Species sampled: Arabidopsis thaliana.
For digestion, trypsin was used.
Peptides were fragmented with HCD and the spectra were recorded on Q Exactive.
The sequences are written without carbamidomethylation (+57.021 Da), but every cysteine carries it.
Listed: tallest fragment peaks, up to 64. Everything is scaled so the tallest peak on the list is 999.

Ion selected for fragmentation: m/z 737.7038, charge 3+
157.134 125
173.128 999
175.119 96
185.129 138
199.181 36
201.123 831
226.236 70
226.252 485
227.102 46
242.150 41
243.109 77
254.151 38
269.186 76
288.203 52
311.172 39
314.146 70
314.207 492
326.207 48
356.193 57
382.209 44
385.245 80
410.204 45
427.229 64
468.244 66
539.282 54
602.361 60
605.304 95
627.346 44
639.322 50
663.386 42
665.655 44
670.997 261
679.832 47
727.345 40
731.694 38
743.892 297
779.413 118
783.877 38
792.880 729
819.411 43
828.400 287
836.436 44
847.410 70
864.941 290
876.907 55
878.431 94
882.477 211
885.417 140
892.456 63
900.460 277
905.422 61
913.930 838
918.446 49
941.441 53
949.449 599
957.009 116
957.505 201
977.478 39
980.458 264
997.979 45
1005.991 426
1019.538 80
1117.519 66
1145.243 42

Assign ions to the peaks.
y1+ = 175.119; y2+ = 288.203; y5+ = 602.361; y8+ = 980.458; y9+ = 1117.519; y11++ = 679.832; y13++ = 792.880; y14++ = 828.400; y15++ = 885.417; y16++ = 913.930; y17++ = 949.449; y18++ = 1005.991; y18+++ = 670.997; b2+ = 201.123; b3+ = 314.207; b4+ = 385.245; b7+ = 627.346; y8-H3PO4+ = 882.477; y9-H3PO4+ = 1019.538; y13-H3PO4++ = 743.892; y13-H2O++ = 783.877; y14-H3PO4++ = 779.413; y15-H3PO4++ = 836.436; y15-NH3++ = 876.907; y16-H3PO4++ = 864.941; y16-NH3++ = 905.422; y17-H3PO4++ = 900.460; y18-H3PO4++ = 957.009; b6-NH3+ = 539.282; a2+ = 173.128; p-H2O+++ = 731.694; internal LA-CO = 157.134; internal LA = 185.129; internal PE = 227.102; internal LQ = 242.150; internal AGN = 243.109; internal AGNA = 314.146; internal LAGN = 356.193; internal PELQ = 468.244; internal PELQH = 605.304; y18-H3PO4++ iso1 = 957.505

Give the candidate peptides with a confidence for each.
1. SILAGNAPELQHPNS(+79.97)NSILR - 90%
2. SILAGNAPELQHPNSNS(+79.97)ILR - 5%